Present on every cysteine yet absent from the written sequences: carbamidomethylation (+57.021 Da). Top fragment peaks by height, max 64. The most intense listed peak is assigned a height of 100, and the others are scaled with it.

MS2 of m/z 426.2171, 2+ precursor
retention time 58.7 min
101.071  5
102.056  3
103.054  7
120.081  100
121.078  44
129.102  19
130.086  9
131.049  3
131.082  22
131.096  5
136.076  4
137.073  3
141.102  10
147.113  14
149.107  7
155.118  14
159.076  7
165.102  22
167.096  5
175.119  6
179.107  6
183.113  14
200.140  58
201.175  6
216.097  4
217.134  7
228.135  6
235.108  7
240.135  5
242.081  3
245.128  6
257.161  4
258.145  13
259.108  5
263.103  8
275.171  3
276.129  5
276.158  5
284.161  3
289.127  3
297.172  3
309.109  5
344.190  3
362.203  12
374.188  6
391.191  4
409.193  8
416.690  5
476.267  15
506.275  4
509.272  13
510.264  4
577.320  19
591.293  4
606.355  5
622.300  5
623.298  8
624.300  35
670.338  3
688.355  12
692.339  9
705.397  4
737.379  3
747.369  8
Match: NIDFSQK, probability 0.99
Modified residues: none
Elemental formula: C37H58N10O13
Error: +1.4 ppm
Intensity explained: 44%
Bonds covered: 6 of 6
Source protein: Small ribosomal subunit protein uS4c (rps4, Q6YXP3)
Protein positions: 151-157
Precursor neutral mass: 850.420 Da
Order not shown by the fragments: none
Peak identities: 101.071 is imm. Q, 120.081 is imm. F, 129.102 is y1-H2O, 130.086 is y1-NH3, 147.113 is y1, 200.140 is a2, 228.135 is b2, 257.161 is y2-H2O, 258.145 is y2-NH3, 275.171 is y2, 344.190 is y3-H2O, 362.203 is y3, 509.272 is y4, 624.300 is y5, 737.379 is y6

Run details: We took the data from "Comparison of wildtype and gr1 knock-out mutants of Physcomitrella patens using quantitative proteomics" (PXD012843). Source organism: Physcomitrium patens. 15N metabolic labelling of protonema, mill homogenisation, SDS extraction, FASP tryptic digestion; nanoLC C18 50 cm gradient on Q Exactive Plus, positive mode, top-12 HCD data-dependent acquisition. Sample details: material: protonema; treatment: high light; time: 1 h; mixed genotypes: wild type background (plastid roGFP2 sensor line) and gr1 knockout. Proteins were subjected to digestion with trypsin. How were the ions fragmented? By HCD.